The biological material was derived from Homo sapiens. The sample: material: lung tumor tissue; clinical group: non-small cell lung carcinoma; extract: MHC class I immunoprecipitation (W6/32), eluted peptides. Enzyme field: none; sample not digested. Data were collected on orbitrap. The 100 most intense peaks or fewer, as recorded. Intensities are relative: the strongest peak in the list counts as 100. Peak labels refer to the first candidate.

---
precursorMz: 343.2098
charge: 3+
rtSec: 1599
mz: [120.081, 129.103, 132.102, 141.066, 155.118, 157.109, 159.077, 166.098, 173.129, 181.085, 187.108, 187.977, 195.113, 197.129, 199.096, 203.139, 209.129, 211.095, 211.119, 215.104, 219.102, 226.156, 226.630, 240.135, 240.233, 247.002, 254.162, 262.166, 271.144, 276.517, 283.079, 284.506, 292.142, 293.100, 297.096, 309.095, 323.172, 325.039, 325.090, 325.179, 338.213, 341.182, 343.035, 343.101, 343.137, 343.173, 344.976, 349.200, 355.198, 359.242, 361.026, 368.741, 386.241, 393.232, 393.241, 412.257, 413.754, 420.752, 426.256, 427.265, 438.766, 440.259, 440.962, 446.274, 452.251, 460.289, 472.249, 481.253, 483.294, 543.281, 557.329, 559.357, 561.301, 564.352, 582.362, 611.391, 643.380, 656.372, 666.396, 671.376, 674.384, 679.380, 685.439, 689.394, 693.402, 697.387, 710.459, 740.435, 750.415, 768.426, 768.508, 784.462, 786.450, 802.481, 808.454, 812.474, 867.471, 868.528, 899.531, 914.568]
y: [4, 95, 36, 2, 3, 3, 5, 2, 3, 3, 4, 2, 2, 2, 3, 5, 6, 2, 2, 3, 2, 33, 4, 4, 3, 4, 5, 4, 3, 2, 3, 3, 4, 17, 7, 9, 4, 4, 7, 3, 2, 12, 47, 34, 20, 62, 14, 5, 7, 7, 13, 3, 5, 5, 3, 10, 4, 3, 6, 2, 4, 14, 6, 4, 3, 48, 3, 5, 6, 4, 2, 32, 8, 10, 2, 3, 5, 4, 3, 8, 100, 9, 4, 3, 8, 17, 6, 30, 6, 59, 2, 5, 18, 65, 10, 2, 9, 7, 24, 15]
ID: unassigned